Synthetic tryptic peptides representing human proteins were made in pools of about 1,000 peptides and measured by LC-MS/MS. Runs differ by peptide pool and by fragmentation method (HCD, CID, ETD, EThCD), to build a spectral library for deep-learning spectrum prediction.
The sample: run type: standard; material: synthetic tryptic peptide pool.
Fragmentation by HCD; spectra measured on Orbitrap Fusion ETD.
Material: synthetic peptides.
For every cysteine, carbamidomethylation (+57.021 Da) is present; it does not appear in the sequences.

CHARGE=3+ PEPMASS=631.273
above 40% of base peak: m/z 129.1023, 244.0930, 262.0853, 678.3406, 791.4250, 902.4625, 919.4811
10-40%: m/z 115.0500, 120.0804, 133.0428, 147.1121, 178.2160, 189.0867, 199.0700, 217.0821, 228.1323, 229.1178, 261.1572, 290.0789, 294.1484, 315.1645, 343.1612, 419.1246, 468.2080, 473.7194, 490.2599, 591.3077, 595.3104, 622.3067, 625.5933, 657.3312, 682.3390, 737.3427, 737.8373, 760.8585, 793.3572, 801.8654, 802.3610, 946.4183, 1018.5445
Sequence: CEECGKAFNNSSTLM(+15.99)K
Est. probability: 0.90
Other possibilities: none in contention
Modified residues: oxidation on M15 | Chemical formula: C75H122N22O29S3 | Intensity explained: 43% | Neutral mass: 1890.797 Da | Order not shown by the fragments: C1-E2, G5-N10, S12-L14
What each peak is: imm(F) = 120.0804, y1-H2O = 129.1023, a1 = 133.0428, y1 = 147.1121, a2 = 262.0853, b2 = 290.0789, y2 = 294.1484, b3 = 419.1246, y4-H2O = 490.2599, y5 = 595.3104, precursor-NH3^3 = 625.5933, y12^2 = 657.3312, y6 = 682.3390, y13^2 = 737.3427, y13^2 isotope = 737.8373, y14-NH3^2 = 793.3572, y14^2 = 801.8654, y14^2 isotope = 802.3610